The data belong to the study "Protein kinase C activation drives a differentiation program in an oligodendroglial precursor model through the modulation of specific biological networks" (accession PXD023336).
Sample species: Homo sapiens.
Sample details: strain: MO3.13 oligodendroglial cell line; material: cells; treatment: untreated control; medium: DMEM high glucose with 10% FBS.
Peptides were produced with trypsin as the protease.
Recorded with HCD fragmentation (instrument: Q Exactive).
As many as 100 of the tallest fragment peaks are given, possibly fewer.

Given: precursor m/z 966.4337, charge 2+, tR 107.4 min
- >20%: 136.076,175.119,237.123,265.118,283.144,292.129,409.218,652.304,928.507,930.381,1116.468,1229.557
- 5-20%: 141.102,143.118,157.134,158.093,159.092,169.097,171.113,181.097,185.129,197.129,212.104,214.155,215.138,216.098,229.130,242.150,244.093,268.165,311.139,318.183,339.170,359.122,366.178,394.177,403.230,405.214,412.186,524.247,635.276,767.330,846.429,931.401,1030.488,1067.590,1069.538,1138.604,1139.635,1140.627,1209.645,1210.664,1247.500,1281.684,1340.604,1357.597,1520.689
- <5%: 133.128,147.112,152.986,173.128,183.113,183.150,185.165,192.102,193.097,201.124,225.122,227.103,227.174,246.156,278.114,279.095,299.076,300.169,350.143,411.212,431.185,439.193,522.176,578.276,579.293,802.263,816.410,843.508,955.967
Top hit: TYFYQLWYDQDYAR - 0.99
Mods: none | Molecular formula: C93H118N20O26 | Monoisotopic mass: 1930.8526 Da | Error: +0.1 ppm | Intensity explained: 64% | Protein: DNA (cytosine-5)-methyltransferase 1 (DNMT1, P26358) | Residues the ladder does not order: T1-Y2, Y4-Q5, W7-Y8
Peak labels: a2 237.123, b2 265.118, y3 409.218, y5 652.304, immonium Y 136.076, y8 1116.468, y1 175.119, internal YF-CO 283.144, internal YQ 292.129, y9 1229.557, y6 767.330, b3 412.186, immonium W 159.092, y1-NH3 158.093, y5-NH3 635.276, y11 1520.689, internal YF 311.139, internal DQ 244.093, internal QL 242.150, internal YQL 405.214, internal DQD 359.122, y2-NH3 229.130, internal QL-CO 214.155, b3-H2O 394.177, y4 524.247, internal DQ-CO 216.098, y2 246.156, internal YD 279.095, internal LW 300.169